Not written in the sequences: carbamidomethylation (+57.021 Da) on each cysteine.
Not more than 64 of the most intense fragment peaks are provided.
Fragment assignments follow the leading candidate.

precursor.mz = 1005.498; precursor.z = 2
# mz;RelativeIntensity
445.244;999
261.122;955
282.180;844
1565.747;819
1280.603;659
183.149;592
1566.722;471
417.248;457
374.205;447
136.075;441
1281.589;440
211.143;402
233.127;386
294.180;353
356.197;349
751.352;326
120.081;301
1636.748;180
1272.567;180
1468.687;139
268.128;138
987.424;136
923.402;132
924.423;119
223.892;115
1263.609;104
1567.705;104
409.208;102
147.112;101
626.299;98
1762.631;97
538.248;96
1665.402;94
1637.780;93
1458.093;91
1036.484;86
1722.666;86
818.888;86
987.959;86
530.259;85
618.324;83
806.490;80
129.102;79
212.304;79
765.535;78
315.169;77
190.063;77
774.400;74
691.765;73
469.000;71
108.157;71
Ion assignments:
  120.081 imm F
  129.102 y_1-18
  136.075 imm Y
  147.112 y_1
  183.149 internal-PI-28
  211.143 internal-PI
  233.127 a_2
  261.122 b_2
  282.180 internal-PIA
  294.180 y_2
  356.197 b_3-18
  374.205 b_3
  409.208 y_3
  417.248 a_4
  445.244 b_4
  530.259 internal-PSTPF
  538.248 y_4
  751.352 y_6
  818.888 y_15^2
  923.402 y_8
  1036.484 y_9
  1263.609 y_11-17
  1280.603 y_11
  1468.687 y_13
  1565.747 y_14
  1636.748 y_15
Possible sequences: {"YPIAPSTPFLGDNVEDFK": 0.99}
Modified residues: none
Calculated mass: 2008.9782 Da
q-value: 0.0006
From protein: S5 DRBM domain-containing protein (DDB_G0293090, Q54CA5)
Residues: 1954-1971

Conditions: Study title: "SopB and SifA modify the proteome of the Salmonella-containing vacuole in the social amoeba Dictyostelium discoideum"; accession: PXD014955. Species in the dataset: Dictyostelium discoideum and Salmonella enterica subsp. enterica serovar Typhimurium str. 14028S. Conditions of this sample: fraction: gel slice 2. Protein cleavage by trypsin. The mass spectrometer used was Q Exactive, with HCD as the fragmentation method.